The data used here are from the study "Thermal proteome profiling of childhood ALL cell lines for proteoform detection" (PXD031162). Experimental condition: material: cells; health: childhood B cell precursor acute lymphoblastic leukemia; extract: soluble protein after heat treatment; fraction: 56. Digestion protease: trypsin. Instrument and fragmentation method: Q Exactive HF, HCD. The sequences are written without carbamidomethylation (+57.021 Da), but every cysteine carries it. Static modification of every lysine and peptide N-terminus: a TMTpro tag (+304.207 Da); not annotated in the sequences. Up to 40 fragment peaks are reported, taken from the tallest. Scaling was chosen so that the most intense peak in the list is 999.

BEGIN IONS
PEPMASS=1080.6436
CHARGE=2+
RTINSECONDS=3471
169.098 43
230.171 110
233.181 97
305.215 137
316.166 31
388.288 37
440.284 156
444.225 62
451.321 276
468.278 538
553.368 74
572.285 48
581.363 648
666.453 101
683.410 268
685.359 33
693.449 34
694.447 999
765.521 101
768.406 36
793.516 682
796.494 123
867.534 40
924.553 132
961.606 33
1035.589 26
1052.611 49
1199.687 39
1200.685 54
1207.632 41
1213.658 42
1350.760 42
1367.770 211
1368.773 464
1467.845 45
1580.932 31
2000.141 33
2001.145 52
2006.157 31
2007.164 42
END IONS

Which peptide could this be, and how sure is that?
YLLVPAFQGALTMK, 99%

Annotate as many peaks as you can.
ion	m/z
y1	451.32
y3	683.41
y4	796.49
y5	867.53
y6	924.55
y7	1052.61
y8	1199.69
y10	1367.77
b1	468.28
b2	581.36
b3	694.45
b4	793.52
b6	961.61
y7-NH3	1035.59
a1	440.28
a2	553.37
a3	666.45
a4	765.52
PA internal	169.10
PAF internal	316.17
PAFQ internal	444.23
PAFQGA internal	572.29
intact tag	305.22
y8+i	1200.69

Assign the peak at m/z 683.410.
You are looking at y3 at m/z 683.410, which corresponds to the last 3 residues (TMK), charge 1+.

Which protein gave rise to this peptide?
Immunoglobulin-binding protein 1 (IGBP1, P78318), residues 78 to 91.